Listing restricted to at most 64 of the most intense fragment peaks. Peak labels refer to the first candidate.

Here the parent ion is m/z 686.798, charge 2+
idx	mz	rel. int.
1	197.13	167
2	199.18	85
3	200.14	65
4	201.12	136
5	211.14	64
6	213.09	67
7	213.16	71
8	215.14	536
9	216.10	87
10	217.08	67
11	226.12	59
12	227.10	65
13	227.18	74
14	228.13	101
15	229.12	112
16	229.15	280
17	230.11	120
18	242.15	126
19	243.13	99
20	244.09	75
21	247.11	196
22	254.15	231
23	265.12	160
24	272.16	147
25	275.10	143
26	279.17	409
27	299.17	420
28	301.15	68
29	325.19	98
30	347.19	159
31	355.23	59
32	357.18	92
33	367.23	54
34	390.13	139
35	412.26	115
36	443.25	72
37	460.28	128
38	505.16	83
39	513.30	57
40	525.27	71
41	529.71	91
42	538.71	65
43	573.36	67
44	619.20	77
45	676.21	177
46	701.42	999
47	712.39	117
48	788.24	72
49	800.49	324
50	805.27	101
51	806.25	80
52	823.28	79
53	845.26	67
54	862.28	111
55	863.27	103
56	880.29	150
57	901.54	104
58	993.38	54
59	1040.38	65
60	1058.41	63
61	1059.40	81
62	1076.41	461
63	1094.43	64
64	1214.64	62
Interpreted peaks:
279.17,y2
823.28,b7
880.29,b8
993.38,b9
1094.43,b10
275.10,b2-H2O
390.13,b3-H2O
505.16,b4-H2O
619.20,b5-H2O
805.27,b7-H2O
806.25,b7-NH3
862.28,b8-H2O
863.27,b8-NH3
1076.41,b10-H2O
265.12,a2
244.09,internal-GEG
254.15,internal-GIT-H2O
272.16,internal-GIT
357.18,internal-GEGI
Proposed sequence: EYDDNGEGITIF [90%]
Molecular formula: C60H85N13O24
Monoisotopic mass: 1371.5830 Da
Explained intensity: 31%
Bond coverage: 4 of 11
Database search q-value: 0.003
From protein: Protein disulfide-isomerase A3 (Pdia3, P27773)
Position in protein: 195-206
Measured neutral mass: 1371.581 Da

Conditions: The analysed material came from Mus musculus. The protease used was trypsin. Analysis was carried out on timsTOF. Where isotope peaks gave a fragment's charge, it was converted to its singly charged m/z.